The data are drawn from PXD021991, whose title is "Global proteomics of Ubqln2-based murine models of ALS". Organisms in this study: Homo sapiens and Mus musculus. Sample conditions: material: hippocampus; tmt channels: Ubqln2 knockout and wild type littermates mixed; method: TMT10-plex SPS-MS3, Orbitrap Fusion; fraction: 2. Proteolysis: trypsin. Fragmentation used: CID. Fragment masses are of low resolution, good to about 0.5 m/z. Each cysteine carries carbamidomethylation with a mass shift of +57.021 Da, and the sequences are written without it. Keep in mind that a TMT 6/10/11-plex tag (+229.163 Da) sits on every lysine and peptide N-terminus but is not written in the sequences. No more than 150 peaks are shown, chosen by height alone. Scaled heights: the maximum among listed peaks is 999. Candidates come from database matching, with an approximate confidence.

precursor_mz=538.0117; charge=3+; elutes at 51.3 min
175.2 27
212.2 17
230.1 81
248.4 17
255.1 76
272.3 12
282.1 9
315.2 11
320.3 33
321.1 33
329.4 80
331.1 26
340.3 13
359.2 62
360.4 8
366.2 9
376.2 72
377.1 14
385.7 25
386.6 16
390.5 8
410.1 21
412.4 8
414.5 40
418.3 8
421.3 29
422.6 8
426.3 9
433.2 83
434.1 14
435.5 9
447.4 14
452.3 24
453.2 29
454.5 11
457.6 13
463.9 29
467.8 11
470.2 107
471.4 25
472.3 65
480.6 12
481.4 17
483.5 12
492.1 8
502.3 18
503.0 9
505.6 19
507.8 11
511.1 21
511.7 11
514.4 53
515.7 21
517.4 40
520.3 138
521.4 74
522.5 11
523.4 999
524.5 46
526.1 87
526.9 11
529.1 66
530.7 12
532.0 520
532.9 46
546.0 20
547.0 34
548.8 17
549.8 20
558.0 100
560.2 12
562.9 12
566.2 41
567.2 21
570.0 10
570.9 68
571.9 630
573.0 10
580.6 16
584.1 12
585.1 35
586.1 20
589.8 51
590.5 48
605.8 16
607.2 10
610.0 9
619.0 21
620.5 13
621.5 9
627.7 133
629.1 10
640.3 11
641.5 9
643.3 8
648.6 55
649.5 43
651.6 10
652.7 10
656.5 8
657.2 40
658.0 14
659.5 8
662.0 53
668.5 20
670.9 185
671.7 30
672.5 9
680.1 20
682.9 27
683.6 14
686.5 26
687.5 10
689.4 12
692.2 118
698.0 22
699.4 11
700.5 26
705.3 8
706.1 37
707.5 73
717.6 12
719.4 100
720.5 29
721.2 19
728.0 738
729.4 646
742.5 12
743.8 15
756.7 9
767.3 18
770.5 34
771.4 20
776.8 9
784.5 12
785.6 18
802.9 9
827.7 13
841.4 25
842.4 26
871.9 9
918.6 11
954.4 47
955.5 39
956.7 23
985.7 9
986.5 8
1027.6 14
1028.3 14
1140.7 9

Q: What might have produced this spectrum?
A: EIITVKPTPR
Certainty: 0.99

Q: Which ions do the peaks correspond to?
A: 175.2 y1, 470.2 y4, 414.5 y5²⁺, 463.9 y6²⁺, 514.4 y7²⁺, 570.9 y8²⁺, 627.7 y9²⁺, 359.2 b1, 472.3 b2, 686.5 b4, 571.9 b6²⁺, 670.9 b8²⁺, 719.4 b9²⁺, 453.2 y4-NH3, 331.1 a1, 532.0 precursor-H2O³⁺, 687.5 b4 iso1

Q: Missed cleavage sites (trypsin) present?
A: Count: 0.

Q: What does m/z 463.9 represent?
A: The ion at m/z 463.9 is y6²⁺, corresponding to the last 6 residues (VKPTPR), charge 2+.